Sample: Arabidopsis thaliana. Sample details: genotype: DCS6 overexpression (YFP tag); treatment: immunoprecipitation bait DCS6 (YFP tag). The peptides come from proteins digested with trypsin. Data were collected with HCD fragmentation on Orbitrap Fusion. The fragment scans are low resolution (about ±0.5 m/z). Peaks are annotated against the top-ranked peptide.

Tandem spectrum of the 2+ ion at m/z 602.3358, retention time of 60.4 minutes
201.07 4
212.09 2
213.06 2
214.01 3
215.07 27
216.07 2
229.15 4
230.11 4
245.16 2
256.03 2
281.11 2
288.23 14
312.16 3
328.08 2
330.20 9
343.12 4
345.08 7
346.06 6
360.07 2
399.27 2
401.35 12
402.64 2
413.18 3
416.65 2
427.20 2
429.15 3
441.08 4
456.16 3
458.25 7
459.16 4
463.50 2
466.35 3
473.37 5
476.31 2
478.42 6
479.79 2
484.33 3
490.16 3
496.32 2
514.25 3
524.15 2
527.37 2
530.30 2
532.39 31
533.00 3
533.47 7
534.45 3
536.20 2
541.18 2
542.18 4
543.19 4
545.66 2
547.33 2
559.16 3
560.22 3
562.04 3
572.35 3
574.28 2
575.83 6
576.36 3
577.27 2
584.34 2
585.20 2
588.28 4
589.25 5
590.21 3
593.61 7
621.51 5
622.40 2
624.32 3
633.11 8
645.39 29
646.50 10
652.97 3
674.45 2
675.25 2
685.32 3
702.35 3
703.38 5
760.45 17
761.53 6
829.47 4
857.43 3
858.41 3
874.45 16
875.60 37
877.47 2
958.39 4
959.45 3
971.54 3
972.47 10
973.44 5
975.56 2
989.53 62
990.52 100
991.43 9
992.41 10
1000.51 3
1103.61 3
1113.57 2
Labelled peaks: y9 = 989.53, b2 +LT = 215.07, b6 = 645.39, y9-18 = 971.54, y9-17 = 972.47, b3-18 = 328.08, y9-17+i = 973.44
Possible sequences:
1. LTMLVSAVEQL, 0.45
2. another sequence or form, 0.55
Observed mass: 1202.657 Da